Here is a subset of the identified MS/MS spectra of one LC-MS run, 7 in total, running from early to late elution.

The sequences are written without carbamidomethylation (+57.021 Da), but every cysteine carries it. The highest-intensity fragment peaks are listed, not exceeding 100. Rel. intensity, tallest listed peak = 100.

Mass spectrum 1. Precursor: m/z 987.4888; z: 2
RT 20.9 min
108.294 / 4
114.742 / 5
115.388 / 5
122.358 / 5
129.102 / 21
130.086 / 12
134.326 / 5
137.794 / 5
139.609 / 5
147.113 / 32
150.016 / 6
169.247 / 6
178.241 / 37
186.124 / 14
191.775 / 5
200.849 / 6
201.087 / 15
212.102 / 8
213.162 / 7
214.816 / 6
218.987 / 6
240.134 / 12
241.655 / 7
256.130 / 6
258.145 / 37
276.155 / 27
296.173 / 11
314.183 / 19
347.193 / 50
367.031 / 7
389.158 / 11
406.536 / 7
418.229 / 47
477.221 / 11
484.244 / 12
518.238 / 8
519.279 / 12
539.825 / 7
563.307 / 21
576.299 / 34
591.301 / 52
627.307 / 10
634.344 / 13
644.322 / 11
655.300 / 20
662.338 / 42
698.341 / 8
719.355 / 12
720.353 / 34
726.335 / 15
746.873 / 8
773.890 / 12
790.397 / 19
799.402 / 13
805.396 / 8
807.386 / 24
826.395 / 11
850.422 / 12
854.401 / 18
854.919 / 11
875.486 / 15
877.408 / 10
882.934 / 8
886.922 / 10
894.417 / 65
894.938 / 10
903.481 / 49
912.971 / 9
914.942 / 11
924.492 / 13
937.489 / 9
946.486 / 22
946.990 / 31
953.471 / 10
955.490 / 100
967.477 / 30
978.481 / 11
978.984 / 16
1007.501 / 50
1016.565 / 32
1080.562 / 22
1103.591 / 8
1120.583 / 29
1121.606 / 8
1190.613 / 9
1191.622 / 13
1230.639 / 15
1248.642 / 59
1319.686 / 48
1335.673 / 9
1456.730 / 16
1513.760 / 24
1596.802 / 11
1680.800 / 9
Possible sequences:
  GKQM[Oxidation]GHAGAIISSGSGTAAEK 0.99
Labelled peaks:
  147.113 y1
  276.155 y2
  347.193 y3
  418.229 y4
  519.279 y5
  576.299 y6
  720.353 y8
  807.386 y9
  894.417 y10
  1007.501 y11
  1120.583 y12
  1191.622 y13
  1248.642 y14
  1319.686 y15
  1456.730 y16
  1513.760 y17
  894.938 y19^2+
  186.124 b2
  314.183 b3
  518.238 b5
  655.300 b6
  726.335 b7
  854.401 b9
  967.477 b10
  484.244 b10^2+
  1080.562 b11
  129.102 y1-18
  130.086 y1-17
  258.145 y2-18
  1230.639 y14-18
  1596.802 y18-64
  296.173 b3-18
  591.301 b6-64
  662.338 b7-64
  790.397 b9-64
  903.481 b10-64
  1016.565 b11-64
  1103.591 b12-64
  719.355 b16-18^2+
  805.396 b18-18^2+
  1680.800 b19-18
  627.307 a6
  698.341 a7
  826.395 a9
  955.490 precursor-64^2+
  978.481 precursor-18^2+
  978.984 precursor-17^2+
  201.087 internal AE

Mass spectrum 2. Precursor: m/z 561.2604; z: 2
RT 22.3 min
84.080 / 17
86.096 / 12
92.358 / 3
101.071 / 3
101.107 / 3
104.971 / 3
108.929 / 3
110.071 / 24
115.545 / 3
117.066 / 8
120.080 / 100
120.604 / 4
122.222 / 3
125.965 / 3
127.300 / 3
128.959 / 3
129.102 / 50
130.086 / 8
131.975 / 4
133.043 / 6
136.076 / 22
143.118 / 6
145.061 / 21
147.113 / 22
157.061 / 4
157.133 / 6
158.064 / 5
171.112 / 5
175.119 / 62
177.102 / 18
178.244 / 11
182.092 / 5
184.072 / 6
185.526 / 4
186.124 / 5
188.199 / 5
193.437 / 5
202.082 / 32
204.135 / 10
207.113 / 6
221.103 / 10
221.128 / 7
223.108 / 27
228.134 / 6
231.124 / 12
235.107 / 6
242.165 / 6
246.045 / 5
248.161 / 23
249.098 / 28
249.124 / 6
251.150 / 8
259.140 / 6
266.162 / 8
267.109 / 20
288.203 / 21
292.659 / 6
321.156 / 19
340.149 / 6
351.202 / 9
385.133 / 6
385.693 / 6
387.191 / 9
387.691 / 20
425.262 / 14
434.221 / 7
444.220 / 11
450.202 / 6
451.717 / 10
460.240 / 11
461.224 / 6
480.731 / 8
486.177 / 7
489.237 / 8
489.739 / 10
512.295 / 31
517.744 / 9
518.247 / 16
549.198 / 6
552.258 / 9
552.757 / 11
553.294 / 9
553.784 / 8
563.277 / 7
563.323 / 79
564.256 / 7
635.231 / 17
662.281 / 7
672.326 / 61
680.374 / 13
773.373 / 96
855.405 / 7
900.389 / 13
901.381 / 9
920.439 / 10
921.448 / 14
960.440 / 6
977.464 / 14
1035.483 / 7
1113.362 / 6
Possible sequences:
  SGGFTCSHLR 0.99
Labelled peaks:
  175.119 y1
  288.203 y2
  425.262 y3
  512.295 y4
  672.326 y5
  773.373 y6
  387.191 y6^2+
  920.439 y7
  977.464 y8
  489.237 y8^2+
  517.744 y9^2+
  145.061 b2
  202.082 b3
  450.202 b5
  451.717 y7-18^2+
  960.440 y8-17
  184.072 b3-18
  117.066 a2
  552.258 precursor-18^2+
  221.128 internal FT-28
  249.124 internal FT
  251.150 internal HL
  486.177 internal TCSH
  86.096 imm. L/I
  110.071 imm. H
  120.080 imm. F
  133.043 imm. C(cam)
  552.757 precursor-18^2+ iso1

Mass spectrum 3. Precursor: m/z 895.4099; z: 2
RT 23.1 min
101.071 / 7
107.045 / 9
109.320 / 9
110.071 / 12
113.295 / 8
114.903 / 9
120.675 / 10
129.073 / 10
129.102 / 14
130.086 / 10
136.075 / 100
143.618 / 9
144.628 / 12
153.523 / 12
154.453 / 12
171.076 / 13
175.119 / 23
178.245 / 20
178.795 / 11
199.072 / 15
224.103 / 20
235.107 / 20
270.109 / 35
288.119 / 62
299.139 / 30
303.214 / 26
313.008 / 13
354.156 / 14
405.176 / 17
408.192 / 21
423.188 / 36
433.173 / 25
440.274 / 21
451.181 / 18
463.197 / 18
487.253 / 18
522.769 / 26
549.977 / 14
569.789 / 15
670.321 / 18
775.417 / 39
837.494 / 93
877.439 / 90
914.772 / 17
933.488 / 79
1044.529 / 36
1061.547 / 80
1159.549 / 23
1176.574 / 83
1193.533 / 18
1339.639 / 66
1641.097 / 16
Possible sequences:
  ESAYYDQGTSTFHRK 0.99
Labelled peaks:
  303.214 y2
  440.274 y3
  775.417 y6
  933.488 y8
  1061.547 y9
  1176.574 y10
  1339.639 y11
  670.321 y11^2+
  288.119 b3
  451.181 b4
  129.102 y1-18
  130.086 y1-17
  1044.529 y9-17
  522.769 y9-17^2+
  1159.549 y10-17
  199.072 b2-18
  270.109 b3-18
  433.173 b4-18
  423.188 a4
  235.107 internal AY
  101.071 imm. Q
  110.071 imm. H
  136.075 imm. Y

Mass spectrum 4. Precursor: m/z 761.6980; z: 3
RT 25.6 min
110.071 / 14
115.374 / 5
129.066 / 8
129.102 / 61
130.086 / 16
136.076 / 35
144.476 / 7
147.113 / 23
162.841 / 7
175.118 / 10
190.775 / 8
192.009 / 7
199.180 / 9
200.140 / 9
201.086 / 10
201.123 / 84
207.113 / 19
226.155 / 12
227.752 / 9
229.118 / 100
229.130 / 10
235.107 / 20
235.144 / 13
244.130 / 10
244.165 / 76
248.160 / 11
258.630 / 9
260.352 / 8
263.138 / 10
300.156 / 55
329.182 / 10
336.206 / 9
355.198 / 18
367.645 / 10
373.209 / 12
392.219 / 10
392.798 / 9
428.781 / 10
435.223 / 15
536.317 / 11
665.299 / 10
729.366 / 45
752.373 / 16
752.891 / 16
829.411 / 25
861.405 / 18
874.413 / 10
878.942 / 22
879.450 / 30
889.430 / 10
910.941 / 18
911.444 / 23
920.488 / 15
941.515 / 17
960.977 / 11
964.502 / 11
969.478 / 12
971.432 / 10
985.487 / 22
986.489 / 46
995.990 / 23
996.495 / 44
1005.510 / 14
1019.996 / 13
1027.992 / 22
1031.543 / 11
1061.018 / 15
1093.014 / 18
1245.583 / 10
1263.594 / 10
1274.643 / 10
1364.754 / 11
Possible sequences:
  VEAYVDNTKEEPM[Oxidation]M[Oxidation]LKEPK 0.99
Labelled peaks:
  147.113 y1
  244.165 y2
  373.209 y3
  1005.510 y8
  1263.594 y10
  861.405 y14^2+
  910.941 y15^2+
  1027.992 y17^2+
  229.118 b2
  300.156 b3
  129.102 y1-18
  130.086 y1-17
  226.155 y2-18
  355.198 y3-18
  941.515 y8-64
  1245.583 y10-18
  829.411 y14-64^2+
  878.942 y15-64^2+
  995.990 y17-64^2+
  201.123 a2
  136.076 imm. Y
  879.450 y15-64^2+ iso1
  911.444 y15^2+ iso1
  996.495 y17-64^2+ iso1

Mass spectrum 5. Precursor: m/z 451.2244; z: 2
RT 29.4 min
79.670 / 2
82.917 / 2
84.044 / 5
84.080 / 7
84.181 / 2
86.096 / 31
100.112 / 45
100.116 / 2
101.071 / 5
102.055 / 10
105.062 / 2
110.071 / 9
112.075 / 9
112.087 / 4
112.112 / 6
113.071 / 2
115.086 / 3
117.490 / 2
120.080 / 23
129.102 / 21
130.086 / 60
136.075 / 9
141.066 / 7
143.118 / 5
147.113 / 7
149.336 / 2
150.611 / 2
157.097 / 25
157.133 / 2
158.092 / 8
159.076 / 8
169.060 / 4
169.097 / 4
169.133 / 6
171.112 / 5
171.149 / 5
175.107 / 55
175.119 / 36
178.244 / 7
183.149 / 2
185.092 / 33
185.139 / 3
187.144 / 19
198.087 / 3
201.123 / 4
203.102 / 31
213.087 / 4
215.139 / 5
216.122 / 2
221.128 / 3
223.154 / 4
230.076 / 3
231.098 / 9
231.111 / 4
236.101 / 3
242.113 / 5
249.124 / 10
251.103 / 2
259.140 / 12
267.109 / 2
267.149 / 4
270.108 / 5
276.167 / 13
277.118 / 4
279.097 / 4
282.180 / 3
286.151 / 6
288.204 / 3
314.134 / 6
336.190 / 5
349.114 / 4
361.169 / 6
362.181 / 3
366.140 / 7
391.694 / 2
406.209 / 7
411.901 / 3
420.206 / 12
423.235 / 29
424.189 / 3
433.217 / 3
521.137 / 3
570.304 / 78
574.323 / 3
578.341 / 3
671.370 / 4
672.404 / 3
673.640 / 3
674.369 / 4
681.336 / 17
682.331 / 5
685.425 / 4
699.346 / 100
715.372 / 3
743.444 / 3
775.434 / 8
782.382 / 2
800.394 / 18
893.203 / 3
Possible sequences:
  TTEFFTR 0.99
Labelled peaks:
  175.119 y1
  276.167 y2
  423.235 y3
  570.304 y4
  699.346 y5
  800.394 y6
  203.102 b2
  158.092 y1-17
  259.140 y2-17
  406.209 y3-17
  681.336 y5-18
  782.382 y6-18
  391.694 y6-18^2+
  185.092 b2-18
  314.134 b3-18
  175.107 a2
  213.087 internal TE-18
  221.128 internal FT-28
  231.098 internal TE
  231.111 internal FT-18
  249.124 internal FT
  277.118 internal EF
  424.189 internal EFF
  84.044 imm. E-18
  102.055 imm. E
  112.087 imm. R-17
  120.080 imm. F

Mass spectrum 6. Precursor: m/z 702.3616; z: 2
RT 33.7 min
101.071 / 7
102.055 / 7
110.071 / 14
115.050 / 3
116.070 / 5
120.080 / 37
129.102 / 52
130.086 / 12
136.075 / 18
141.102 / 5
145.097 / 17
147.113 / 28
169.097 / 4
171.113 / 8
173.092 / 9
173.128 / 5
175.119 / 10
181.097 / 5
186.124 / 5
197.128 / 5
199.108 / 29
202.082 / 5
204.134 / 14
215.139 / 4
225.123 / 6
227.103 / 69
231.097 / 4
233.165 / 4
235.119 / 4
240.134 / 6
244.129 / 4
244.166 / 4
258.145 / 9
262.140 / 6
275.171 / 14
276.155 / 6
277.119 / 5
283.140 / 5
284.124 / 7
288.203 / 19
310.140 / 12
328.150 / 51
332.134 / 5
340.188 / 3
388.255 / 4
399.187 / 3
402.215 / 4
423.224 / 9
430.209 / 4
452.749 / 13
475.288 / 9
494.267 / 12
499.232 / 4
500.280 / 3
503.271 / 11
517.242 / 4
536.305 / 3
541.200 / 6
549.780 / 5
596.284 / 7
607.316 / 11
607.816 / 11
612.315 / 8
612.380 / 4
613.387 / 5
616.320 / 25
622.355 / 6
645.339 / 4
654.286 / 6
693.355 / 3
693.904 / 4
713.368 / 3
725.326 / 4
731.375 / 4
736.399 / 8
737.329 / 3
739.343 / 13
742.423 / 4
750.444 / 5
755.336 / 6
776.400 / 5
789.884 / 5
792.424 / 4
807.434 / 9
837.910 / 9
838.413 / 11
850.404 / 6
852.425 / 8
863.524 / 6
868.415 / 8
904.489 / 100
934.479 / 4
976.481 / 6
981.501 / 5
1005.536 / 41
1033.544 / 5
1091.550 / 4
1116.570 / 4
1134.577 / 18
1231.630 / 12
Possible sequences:
  TAPETPANFSIAGK 0.99
Labelled peaks:
  147.113 y1
  204.134 y2
  275.171 y3
  388.255 y4
  475.288 y5
  622.355 y6
  736.399 y7
  807.434 y8
  904.489 y9
  452.749 y9^2+
  1005.536 y10
  503.271 y10^2+
  1134.577 y11
  1231.630 y12
  616.320 y12^2+
  173.092 b2
  399.187 b4
  129.102 y1-18
  130.086 y1-17
  186.124 y2-18
  258.145 y3-17
  494.267 y10-18^2+
  1116.570 y11-18
  607.316 y12-18^2+
  145.097 a2
  693.355 precursor-18^2+
  141.102 internal AP-28
  169.097 internal AP
  171.113 internal TP-28
  181.097 internal TP-18
  199.108 internal TP
  227.103 internal PE
  231.097 internal ET
  283.140 internal PAN
  310.140 internal PET-18
  328.150 internal PET
  430.209 internal PANF
  517.242 internal PANFS
  102.055 imm. E
  120.080 imm. F
  607.816 y12-18^2+ iso1
Probably co-isolated: NSDSHITIIFEK/2 at m/z 702.36, with b2 202.082, y2 276.155, y3 423.224, y4 536.305, b5 541.200, b6 654.286, y6 750.444, b7 755.336, y7 863.524, b8 868.415, b9 981.501

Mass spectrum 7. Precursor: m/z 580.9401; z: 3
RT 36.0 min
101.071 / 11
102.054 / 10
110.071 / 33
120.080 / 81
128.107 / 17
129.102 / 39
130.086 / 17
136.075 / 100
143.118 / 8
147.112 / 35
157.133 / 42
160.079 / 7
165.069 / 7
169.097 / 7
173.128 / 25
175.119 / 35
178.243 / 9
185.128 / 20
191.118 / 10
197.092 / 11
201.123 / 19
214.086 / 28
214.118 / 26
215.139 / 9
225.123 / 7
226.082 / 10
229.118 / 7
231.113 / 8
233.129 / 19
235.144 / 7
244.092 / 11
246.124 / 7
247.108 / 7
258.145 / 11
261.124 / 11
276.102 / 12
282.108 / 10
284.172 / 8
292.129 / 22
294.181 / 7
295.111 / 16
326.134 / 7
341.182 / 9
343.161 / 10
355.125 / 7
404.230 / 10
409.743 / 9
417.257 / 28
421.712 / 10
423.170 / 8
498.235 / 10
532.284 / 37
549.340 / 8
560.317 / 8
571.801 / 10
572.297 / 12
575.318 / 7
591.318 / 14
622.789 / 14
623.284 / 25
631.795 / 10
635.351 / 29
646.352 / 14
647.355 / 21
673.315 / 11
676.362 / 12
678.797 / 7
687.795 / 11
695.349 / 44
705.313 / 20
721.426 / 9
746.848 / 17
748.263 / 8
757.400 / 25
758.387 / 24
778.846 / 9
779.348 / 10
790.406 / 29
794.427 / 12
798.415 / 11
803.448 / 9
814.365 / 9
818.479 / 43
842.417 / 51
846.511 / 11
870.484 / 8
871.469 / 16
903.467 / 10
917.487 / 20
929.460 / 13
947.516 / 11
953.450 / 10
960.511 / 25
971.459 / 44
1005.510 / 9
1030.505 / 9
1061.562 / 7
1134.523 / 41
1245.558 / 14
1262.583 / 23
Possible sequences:
  LAFM[Oxidation]QYEFYDNKR 0.99
Labelled peaks:
  175.119 y1
  417.257 y3
  532.284 y4
  695.349 y5
  842.417 y6
  421.712 y6^2+
  971.459 y7
  1134.523 y8
  1262.583 y9
  631.795 y9^2+
  705.313 y10^2+
  778.846 y11^2+
  814.365 y12^2+
  185.128 b2
  953.450 y7-18
  1245.558 y9-17
  622.789 y9-18^2+
  623.284 y9-17^2+
  673.315 y10-64^2+
  746.848 y11-64^2+
  157.133 a2
  423.170 internal FM[Oxidation]Q
  101.071 imm. Q
  102.054 imm. E
  120.080 imm. F
  136.075 imm. Y
  779.348 y11^2+ iso1

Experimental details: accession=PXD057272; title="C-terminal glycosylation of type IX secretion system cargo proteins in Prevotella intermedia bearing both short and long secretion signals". Organism of origin: Prevotella intermedia ATCC 25611 = DSM 20706. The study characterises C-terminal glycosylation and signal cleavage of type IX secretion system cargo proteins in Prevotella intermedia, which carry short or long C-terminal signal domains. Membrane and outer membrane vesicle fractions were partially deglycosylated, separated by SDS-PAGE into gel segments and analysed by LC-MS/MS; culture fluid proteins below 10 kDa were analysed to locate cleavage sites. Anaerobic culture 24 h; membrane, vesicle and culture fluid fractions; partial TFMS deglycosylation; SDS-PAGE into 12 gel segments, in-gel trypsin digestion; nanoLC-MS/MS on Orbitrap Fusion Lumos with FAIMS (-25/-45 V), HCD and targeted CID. Sample details: strain: ATCC 25611; medium: brain-heart infusion and tryptic soy broth with hemin, vitamin K and cysteine; time: 24 h growth. Protease: trypsin. The instrument was Orbitrap Fusion Lumos.